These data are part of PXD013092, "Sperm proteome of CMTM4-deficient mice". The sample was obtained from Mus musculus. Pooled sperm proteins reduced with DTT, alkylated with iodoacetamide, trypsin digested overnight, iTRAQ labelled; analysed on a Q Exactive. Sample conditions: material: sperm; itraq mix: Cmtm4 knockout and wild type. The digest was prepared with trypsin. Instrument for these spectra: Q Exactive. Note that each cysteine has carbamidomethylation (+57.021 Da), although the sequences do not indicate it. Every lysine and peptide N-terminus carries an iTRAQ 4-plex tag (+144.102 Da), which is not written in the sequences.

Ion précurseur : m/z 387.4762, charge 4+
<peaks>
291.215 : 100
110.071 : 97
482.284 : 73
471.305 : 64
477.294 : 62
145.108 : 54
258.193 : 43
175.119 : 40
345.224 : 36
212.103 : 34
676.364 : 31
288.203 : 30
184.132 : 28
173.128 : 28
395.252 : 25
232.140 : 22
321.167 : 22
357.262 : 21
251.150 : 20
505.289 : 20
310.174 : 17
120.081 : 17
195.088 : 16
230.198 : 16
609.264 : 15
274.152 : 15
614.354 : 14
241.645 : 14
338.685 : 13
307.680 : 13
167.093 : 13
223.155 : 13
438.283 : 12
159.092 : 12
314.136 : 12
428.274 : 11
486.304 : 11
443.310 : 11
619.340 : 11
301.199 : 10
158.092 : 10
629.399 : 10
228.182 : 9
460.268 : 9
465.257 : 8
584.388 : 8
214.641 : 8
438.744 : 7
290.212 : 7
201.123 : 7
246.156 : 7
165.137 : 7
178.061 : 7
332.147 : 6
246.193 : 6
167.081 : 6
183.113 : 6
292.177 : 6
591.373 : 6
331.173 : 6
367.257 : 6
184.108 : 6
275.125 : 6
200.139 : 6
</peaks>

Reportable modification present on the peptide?
No, none to report.

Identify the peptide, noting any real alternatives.
IVNLSSLGHHLGR
Estimated confidence: 90%

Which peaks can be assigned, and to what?
y1 at 175.12; y2 at 232.14; y3 at 345.22; y4 at 482.28; y4^2 at 241.65; y5 at 619.34; y5^2 at 310.17; y6 at 676.36; y6^2 at 338.69; y8^2 at 438.74; b1 at 258.19; b2 at 357.26; b3 at 471.31; b4 at 584.39; y1-NH3 at 158.09; y4-NH3 at 465.26; a1 at 230.20; a3 at 443.31; internal GH-CO at 167.09; internal LS-CO at 173.13; internal LS-H2O at 183.11; internal GH at 195.09; internal LS at 201.12; internal HL-CO at 223.16; internal HL at 251.15; internal HH at 275.13; internal GHH at 332.15; H immonium at 110.07; intact tag at 145.11

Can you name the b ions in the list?
b1, b2, b3 and b4.

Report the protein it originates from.
Retinol dehydrogenase 11 (Rdh11, Q9QYF1), residues 169 to 181 (shared; other genes: 1).

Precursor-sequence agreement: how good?
That is an error of -6.7 ppm, since the calculated m/z is 387.4788.

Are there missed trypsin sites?
No.